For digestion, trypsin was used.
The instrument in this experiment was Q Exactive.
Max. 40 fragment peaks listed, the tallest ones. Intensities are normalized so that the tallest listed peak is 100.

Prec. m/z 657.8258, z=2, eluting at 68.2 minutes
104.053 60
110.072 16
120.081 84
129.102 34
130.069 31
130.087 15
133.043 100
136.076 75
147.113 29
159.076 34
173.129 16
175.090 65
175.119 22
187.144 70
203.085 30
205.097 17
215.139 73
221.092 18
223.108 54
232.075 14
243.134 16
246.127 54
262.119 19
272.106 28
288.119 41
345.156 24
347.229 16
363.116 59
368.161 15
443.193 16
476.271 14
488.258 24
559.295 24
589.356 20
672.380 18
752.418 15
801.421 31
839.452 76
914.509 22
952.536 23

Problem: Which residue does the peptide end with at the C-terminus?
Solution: The residue is lysine (K).

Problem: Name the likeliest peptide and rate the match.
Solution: MAC(+57.02)ISYLETVK
Posterior probability: 99%

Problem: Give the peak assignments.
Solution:
| m/z | ion |
|---|---|
| 104.053 | M immonium |
| 129.102 | y1-H2O |
| 130.087 | y1-NH3 |
| 133.043 | C(cam) immonium |
| 136.076 | Y immonium |
| 147.113 | y1 |
| 175.090 | a2 |
| 203.085 | b2 |
| 347.229 | y3 |
| 363.116 | b3 |
| 476.271 | y4 |
| 589.356 | y5 |
| 752.418 | y6 |
| 839.452 | y7 |
| 952.536 | y8 |

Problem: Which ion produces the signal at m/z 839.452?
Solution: m/z 839.452 corresponds to y7, i.e. the last 7 residues (SYLETVK), charge 1+.